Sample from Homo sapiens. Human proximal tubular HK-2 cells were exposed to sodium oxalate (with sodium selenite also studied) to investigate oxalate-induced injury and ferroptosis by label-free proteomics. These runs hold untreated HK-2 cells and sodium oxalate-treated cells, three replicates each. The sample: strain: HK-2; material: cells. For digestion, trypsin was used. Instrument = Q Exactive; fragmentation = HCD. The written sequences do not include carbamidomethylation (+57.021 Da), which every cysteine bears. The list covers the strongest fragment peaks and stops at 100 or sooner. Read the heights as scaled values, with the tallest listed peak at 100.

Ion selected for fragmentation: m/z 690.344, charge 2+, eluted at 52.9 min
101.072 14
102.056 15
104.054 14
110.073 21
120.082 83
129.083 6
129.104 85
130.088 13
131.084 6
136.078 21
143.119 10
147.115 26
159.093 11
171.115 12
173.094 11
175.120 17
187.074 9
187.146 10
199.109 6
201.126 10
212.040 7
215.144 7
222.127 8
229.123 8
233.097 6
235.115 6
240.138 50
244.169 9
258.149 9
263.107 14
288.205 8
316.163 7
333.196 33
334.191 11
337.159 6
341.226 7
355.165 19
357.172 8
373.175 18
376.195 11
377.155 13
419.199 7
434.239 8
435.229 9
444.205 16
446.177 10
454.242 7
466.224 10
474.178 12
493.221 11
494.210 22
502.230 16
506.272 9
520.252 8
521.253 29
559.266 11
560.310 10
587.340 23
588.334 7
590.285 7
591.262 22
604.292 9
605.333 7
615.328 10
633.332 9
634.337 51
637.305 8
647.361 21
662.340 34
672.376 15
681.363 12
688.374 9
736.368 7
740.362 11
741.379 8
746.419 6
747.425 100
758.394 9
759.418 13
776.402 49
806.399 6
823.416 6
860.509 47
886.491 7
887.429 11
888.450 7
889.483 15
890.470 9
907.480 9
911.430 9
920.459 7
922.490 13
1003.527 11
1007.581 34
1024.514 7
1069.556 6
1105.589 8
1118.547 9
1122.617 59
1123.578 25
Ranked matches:
- GGFDNIESGAVWK, probability 99%
PTMs: none
Elemental formula: C62H90N16O20
Intensity explained: 25%
Cleavages seen: 8 of 12
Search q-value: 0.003
From protein: AT-rich interactive domain-containing protein 4B (ARID4B, Q4LE39)
Protein positions: 351-363
Neutral mass: 1378.673 Da
Fragment ions:
- y1+, 147.115
- y2+, 333.196
- y5+, 560.310
- y6+, 647.361
- y7+, 776.402
- y8+, 889.483
- y9+, 1003.527
- y10+, 1118.547
- b4+, 377.155
- y1-H2O+, 129.104
- y1-NH3+, 130.088
- y2-NH3+, 316.163
- y7-H2O+, 758.394
- imm(E), 102.056
- imm(F), 120.082
- imm(W), 159.093